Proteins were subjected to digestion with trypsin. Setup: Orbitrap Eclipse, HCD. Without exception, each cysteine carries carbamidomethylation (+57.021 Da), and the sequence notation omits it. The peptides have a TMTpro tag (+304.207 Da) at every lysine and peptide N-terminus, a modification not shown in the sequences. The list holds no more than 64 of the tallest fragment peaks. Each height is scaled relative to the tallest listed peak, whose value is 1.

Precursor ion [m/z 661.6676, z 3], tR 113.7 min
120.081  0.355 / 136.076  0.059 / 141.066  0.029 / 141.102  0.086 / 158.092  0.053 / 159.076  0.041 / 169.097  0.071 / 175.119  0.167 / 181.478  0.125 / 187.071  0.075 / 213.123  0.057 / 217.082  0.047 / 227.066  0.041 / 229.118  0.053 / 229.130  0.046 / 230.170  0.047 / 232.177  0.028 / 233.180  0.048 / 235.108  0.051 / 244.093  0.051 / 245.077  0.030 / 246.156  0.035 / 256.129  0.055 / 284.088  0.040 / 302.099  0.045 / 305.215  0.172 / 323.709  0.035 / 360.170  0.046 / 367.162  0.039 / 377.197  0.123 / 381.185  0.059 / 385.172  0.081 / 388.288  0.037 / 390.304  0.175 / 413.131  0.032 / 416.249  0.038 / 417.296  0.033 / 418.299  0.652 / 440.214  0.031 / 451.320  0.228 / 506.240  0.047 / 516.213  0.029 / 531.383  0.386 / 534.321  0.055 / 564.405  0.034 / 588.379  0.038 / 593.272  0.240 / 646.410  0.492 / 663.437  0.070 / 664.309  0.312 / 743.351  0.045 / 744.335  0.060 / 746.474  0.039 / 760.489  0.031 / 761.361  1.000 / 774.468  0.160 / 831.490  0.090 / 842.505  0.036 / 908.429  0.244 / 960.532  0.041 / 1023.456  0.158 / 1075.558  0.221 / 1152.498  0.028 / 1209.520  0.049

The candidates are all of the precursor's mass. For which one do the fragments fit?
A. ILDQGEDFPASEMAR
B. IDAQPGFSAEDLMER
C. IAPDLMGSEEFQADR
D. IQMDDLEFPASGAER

The answer is A.

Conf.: almost certain, 99%
Annotation: [(120.08, "imm(F)"), (141.07, "int. AS-H2O"), (141.10, "int. PA-CO"), (158.09, "y1-NH3"), (159.08, "int. AS"), (169.10, "int. PA"), (175.12, "y1"), (187.07, "int. GE"), (217.08, "int. SE"), (227.07, "int. ED-H2O"), (229.12, "int. LD"), (229.13, "y2-NH3"), (244.09, "int. DQ"), (245.08, "int. ED"), (246.16, "y2"), (256.13, "int. PAS"), (284.09, "int. GED-H2O"), (302.10, "int. GED"), (305.22, "cleaved tag"), (360.17, "y3-NH3"), (377.20, "y3"), (381.19, "y7^2+"), (385.17, "int. PASE"), (390.30, "a1"), (418.30, "b1"), (506.24, "y4"), (516.21, "int. PASEM"), (531.38, "b2"), (593.27, "y5"), (646.41, "b3"), (664.31, "y6"), (743.35, "y7-H2O"), (744.34, "y7-NH3"), (746.47, "a4"), (761.36, "y7"), (774.47, "b4"), (831.49, "b5"), (908.43, "y8"), (960.53, "b6"), (1023.46, "y9"), (1075.56, "b7"), (1152.50, "y10"), (1209.52, "y11")]